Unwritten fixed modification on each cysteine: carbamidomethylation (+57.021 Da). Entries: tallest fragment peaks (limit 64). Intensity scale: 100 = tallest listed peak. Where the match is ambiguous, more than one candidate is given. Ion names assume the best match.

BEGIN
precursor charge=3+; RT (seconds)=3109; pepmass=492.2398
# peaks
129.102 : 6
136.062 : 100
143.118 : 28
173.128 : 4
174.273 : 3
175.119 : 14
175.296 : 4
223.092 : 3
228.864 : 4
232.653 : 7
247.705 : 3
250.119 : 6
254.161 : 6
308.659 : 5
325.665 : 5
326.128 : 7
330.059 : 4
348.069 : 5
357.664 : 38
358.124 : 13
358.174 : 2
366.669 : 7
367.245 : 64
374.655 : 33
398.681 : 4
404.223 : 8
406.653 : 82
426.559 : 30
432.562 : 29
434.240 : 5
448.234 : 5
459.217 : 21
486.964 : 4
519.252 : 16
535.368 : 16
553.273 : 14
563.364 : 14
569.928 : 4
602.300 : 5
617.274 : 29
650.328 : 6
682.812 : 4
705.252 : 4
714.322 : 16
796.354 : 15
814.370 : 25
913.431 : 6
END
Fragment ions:
| m/z | ion |
|---|---|
| 175.119 | y1 |
| 404.223 | y3 |
| 519.252 | y4 |
| 308.659 | y5++ |
| 254.161 | b2 |
| 367.245 | b3 |
| 232.653 | b4++ |
| 563.364 | b5 |
| 814.370 | y7-H3PO4 |
| 913.431 | y8-H3PO4 |
| 535.368 | a5 |
| 705.252 | internal PVES[Phospho]PD |
Plausible peptides:
- RPLPVES[Phospho]PDTQR (confident, 99%)
Elemental formula: C59H100N19O23P
Calculated monoisotopic mass: 1473.6977 Da
Share of listed intensity explained: 25%
Bond coverage: 8 of 11
Observed mass: 1473.698 Da

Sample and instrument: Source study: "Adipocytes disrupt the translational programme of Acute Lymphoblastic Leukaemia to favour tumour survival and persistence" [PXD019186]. The origin of the sample is Homo sapiens. The study asks how bone marrow adipocytes change the signalling of acute lymphoblastic leukaemia cells. Nalm-6 cells were co-cultured with 3T3-L1 adipocytes or pre-adipocytes for 24 or 72 h, then profiled by label-free phosphoproteomics. There were two biological replicates per condition, each injected twice. The sample: strain: Nalm-6; material: leukaemia cells isolated from co-culture; health: acute lymphoblastic leukaemia; medium: RPMI 1640 with 10% FBS; extract: phosphopeptides (TiO2 enrichment). The enzyme used for digestion was trypsin. The data come from Q Exactive.